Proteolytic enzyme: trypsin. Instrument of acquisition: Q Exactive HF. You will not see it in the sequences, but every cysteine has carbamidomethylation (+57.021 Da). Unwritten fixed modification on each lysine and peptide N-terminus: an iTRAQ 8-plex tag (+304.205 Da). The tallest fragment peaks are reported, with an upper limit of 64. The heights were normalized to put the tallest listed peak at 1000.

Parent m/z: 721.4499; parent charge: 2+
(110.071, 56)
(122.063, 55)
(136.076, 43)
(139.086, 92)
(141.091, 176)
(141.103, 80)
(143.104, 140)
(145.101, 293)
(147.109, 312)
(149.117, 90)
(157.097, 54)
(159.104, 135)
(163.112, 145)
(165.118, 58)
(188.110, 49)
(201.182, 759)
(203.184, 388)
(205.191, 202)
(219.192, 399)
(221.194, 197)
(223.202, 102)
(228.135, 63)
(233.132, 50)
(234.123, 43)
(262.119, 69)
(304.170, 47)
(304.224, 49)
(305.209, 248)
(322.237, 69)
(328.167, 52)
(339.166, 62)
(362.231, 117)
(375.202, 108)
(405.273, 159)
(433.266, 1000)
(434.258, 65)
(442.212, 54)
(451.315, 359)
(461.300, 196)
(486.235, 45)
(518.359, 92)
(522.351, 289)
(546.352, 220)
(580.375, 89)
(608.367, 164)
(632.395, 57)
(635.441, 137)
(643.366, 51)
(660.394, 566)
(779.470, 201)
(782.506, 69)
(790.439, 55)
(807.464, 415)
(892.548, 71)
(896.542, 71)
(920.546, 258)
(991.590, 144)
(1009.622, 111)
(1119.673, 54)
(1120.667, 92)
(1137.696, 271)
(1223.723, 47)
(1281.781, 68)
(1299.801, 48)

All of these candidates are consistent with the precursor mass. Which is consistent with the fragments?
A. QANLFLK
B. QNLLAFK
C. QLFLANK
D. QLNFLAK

It's D: QLNFLAK.

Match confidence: 99%
Peak labels: 433.266 b1+, 660.394 b3+, 807.464 b4+, 451.315 y1+, 522.351 y2+, 920.546 b5+, 305.209 cleaved tag, 546.352 b2+, 779.470 a4+, 405.273 a1+, 991.590 b6+, 635.441 y3+, 1009.622 y6+, 375.202 internal LNF, 518.359 a2+, 896.542 y5+, 892.548 a5+, 782.506 y4+, 632.395 a3+, 790.439 b4-NH3+, 643.366 b3-NH3+